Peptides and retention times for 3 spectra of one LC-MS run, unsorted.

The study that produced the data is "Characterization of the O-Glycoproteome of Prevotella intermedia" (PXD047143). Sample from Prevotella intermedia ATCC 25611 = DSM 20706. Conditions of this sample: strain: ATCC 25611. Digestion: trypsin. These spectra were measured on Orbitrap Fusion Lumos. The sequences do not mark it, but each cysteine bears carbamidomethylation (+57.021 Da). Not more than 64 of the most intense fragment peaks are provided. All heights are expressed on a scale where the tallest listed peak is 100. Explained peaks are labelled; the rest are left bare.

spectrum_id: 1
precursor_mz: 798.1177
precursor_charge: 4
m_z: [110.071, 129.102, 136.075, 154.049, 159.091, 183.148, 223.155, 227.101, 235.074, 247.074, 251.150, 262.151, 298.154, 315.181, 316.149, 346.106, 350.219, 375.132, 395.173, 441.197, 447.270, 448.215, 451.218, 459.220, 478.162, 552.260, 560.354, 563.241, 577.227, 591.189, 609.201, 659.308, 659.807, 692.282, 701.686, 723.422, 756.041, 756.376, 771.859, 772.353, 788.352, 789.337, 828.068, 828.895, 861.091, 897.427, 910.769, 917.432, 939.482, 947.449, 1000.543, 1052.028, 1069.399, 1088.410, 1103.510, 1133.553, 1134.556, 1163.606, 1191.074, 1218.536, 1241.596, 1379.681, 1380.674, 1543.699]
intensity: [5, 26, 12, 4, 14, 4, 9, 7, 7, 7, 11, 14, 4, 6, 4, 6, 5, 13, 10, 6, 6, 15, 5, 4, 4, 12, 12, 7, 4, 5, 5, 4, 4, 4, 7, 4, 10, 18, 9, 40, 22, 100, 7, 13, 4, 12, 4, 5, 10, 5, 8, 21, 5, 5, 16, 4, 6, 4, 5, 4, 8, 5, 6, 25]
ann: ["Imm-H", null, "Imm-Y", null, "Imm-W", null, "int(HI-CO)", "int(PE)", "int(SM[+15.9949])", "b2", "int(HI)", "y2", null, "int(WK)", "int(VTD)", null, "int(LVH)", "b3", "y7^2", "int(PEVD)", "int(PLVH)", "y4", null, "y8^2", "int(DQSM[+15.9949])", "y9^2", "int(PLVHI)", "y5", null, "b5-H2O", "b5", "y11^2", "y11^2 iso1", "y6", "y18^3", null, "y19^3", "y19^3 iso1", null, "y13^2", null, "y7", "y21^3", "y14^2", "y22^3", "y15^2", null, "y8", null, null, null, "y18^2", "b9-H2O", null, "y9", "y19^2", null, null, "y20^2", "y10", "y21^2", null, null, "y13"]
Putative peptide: MDQSM[+15.9949]VTDYPLVHIPEVDWKPEN[+0.9840]GESR
Posterior probability: 0.95
tR = 46.7 min

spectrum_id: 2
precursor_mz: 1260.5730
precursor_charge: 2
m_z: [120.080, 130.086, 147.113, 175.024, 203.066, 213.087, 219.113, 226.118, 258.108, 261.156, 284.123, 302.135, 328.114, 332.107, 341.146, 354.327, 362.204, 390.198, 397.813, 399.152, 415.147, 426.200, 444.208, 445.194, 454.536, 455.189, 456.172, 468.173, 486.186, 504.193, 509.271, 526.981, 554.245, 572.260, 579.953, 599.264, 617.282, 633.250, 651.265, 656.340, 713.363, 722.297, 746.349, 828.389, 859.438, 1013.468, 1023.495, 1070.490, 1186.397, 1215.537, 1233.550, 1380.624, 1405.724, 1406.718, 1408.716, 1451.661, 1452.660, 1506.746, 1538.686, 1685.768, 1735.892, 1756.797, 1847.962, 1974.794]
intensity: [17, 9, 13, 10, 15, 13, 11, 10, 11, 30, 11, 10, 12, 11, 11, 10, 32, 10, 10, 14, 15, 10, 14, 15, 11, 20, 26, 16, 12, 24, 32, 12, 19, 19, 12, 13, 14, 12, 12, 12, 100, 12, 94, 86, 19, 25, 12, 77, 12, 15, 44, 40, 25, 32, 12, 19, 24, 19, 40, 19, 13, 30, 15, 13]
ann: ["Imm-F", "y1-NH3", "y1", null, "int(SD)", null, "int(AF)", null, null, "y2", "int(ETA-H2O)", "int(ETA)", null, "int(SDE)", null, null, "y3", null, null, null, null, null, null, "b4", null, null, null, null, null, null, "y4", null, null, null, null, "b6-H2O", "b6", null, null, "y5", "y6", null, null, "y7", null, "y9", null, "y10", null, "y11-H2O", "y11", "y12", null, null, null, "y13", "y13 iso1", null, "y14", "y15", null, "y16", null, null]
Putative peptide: LSDETAFAFSAFYGGQN[+0.9840]GFFTNK
Posterior probability: 0.99
tR = 58.3 min

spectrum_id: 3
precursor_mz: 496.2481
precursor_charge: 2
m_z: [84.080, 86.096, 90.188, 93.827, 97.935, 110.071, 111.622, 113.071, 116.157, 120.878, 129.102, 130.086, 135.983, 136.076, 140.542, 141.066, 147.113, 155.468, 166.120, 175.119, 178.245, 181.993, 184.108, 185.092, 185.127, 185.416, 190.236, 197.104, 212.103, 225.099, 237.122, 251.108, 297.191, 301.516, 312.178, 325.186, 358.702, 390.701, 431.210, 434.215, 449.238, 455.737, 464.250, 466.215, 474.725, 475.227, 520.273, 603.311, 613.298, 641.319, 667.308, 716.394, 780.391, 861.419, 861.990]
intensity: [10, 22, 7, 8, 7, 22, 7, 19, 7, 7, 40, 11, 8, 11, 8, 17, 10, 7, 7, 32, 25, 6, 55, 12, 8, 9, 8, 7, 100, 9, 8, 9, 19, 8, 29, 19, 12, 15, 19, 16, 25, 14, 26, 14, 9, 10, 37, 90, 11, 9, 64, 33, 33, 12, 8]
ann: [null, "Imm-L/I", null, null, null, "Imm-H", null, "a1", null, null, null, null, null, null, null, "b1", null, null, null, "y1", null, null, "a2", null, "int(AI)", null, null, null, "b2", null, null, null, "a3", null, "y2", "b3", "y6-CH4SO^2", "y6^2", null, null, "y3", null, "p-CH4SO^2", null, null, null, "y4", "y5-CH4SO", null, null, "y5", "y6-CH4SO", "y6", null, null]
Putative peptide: [+26.0157]-NAIM[+15.9949]AHHR
Posterior probability: 0.85
tR = 19.4 min